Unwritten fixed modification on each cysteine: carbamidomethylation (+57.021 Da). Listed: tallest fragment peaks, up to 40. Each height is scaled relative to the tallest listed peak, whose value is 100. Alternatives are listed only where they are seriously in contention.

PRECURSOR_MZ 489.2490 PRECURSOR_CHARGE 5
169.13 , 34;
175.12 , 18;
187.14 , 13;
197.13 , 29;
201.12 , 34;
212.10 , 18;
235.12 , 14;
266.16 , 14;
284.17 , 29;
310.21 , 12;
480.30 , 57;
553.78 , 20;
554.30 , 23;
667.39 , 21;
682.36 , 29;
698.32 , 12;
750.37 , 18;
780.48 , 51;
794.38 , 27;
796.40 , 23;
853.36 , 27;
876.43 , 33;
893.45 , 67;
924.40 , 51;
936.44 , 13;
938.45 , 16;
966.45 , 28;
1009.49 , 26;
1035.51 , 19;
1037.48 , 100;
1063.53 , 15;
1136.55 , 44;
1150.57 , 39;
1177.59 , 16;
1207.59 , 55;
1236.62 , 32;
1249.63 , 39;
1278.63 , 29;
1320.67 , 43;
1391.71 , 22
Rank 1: ITAYHEGGHALVAAASPNSDPVHK - 0.90
Modifications: none | Formula: C107H164N32O34 | Theoretical neutral mass: 2441.2088 Da | Error: -0.1 ppm | Share of listed intensity explained: 52% | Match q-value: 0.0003 | Protein match: ATP-dependent zinc metalloprotease FtsH (ftsH1, A0ABY3Z1S7) | Species: Streptomyces rimosus
Ions assigned:
| m/z | ion |
|---|---|
| 284.17 | y2 |
| 480.30 | y4 |
| 682.36 | y6 |
| 796.40 | y7 |
| 893.45 | y8 |
| 966.45 | b9 |
| 1037.48 | b10 |
| 1150.57 | b11 |
| 1249.63 | b12 |
| 1320.67 | b13 |
| 1391.71 | b14 |
| 266.16 | y2-H2O |
| 876.43 | y8-NH3 |
| 197.13 | b2-H2O |
| 187.14 | a2 |
| 938.45 | a9 |
| 1009.49 | a10 |
| 212.10 | internal PN |

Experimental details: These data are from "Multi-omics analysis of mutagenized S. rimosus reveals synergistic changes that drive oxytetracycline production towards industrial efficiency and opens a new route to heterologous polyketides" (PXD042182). Organism of origin: Streptomyces rimosus subsp. rimosus. Recorded for this sample: material: cells. Enzymatic digestion was performed using trypsin. The instrument was Q Exactive HF. Fragment peaks have been charge-reduced to 1+ wherever their charge could be determined.